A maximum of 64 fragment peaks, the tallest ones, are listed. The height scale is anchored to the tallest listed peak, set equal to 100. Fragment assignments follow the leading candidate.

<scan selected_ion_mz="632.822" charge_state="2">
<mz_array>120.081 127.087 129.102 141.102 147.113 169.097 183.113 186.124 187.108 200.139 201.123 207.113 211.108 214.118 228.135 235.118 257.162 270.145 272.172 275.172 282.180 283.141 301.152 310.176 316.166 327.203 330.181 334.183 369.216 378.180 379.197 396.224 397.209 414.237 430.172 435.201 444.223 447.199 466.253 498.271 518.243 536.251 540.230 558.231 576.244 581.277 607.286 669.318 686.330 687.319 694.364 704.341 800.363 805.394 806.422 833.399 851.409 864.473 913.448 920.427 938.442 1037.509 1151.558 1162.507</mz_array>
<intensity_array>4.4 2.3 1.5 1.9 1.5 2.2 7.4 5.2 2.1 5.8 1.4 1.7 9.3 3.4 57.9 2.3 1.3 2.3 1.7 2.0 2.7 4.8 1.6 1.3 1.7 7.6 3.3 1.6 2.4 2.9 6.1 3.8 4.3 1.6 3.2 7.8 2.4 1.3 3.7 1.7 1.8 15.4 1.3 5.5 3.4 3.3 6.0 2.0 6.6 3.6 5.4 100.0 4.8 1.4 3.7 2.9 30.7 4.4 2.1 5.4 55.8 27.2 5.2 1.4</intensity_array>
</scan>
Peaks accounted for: y7 at 704.341 | b2 at 228.135 | y9 at 938.442 | y8 at 851.409 | y10 at 1037.509 | y5 at 536.251 | b2-NH3 at 211.108 | y4 at 435.201 | b3 at 327.203 | y7-H2O at 686.330 | y6 at 607.286 | a2 at 200.139 | internal-PATGCQ at 558.231 | y9-H2O at 920.427 | internal-NV-CO at 186.124 | y11 at 1151.558 | internal-NVS-H2O at 283.141 | immonium F at 120.081 | b4-NH3 at 397.209 | b4-H2O at 396.224 | y7-NH3 at 687.319 | internal-NV at 214.118 | y8-H2O at 833.399 | y3 at 378.180 | internal-PAT at 270.145 | internal-PA at 169.097 | internal-VS at 187.108 | y2 at 275.172 | internal-PA-CO at 141.102 | y5-H2O at 518.243 | internal-FPA at 316.166 | internal-NVS at 301.152 | b4 at 414.237 | y1 at 147.113 | y1-H2O at 129.102 | b3-NH3 at 310.176 | y2-H2O at 257.162
Suggested sequence: LNVSFPATGCQK - confident, 99%
Elemental formula: C55H89N15O17S
Explained intensity: 84%
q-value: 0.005

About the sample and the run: Species listed for the study: Spodoptera frugiperda and Trichoplusia ni. Sample details: strain: High Five; material: cells; extract: tryptic peptides, high pH reversed-phase prefractionated; method: MaxQuant Andromeda peak list, HCD FTMS. Cleaved with trypsin. Where isotope peaks gave a fragment's charge, it was converted to its singly charged m/z.